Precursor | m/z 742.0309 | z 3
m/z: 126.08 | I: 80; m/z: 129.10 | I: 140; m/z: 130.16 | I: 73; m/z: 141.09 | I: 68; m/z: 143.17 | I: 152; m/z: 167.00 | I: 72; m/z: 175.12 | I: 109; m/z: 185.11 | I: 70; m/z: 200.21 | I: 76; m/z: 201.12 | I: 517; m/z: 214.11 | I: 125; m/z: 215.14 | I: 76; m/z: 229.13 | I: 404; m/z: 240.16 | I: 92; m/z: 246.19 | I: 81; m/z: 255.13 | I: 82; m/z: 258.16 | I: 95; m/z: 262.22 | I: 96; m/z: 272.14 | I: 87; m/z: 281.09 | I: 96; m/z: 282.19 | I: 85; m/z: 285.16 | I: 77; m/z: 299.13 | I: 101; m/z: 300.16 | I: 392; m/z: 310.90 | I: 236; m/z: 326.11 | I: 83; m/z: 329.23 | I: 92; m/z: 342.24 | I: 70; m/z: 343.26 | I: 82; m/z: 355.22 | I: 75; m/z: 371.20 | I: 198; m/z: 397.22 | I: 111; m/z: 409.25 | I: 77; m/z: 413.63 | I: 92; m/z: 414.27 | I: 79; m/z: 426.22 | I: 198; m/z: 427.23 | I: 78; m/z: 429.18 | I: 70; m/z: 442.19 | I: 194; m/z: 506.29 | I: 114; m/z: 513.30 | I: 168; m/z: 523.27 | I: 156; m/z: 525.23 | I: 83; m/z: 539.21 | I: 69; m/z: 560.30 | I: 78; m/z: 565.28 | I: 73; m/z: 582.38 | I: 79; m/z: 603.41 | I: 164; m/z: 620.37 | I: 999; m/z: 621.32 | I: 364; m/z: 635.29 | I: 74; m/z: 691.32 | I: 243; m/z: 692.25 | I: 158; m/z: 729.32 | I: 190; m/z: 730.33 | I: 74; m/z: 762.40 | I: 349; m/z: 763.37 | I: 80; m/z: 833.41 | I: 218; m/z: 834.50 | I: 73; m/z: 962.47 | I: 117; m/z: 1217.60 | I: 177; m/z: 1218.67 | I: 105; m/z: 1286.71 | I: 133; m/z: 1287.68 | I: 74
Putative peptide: DLAAAAAQKS(+79.97)PSAEAAAPPPGPR (very likely, 95%)
Modifications: phosphorylation on S10; Mass error: +1.1 ppm; Matched intensity: 66%; Bond coverage: 16 of 22; Protein match: G protein-regulated inducer of neurite outgrowth 1 (Gprin1, Q3UNH4); Neutral mass: 2223.071 Da; Residues the ladder does not order: D1-L2, A7-S10, P11-A13
Labelled peaks:
mz,ion
175.12,y1+ +R
272.14,y2+ +P
329.23,y3+ +G
426.22,y4+ +P
523.27,y5+ +P
262.22,y5++
620.37,y6+ +P
310.90,y6++
691.32,y7+ +A
762.40,y8+ +A
833.41,y9+ +A
962.47,y10+ +E
1217.60,y13+ +PSA
229.13,b2+ +DL
300.16,b3+ +A
371.20,b4+ +A
442.19,b5+ +A
513.30,b6+ +A
255.13,y2-NH3+
409.25,y4-NH3+
506.29,y5-NH3+
1286.71,y14-H3PO4+
201.12,a2+
414.27,a5+
427.23,y4+ 13C
621.32,y6+ 13C
763.37,y8+ 13C
834.50,y9+ 13C
1218.67,y13+ 13C
1287.68,y14-H3PO4+ 13C

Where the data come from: Biological source: Mus musculus. Recorded for this sample: material: spinal cord lysate; extract: SDS-PAGE gel slice, in-gel trypsin digest. For these measurements the instrument was Orbitrap Fusion Lumos. Low-resolution MS/MS; allow 0.5 m/z on fragment masses.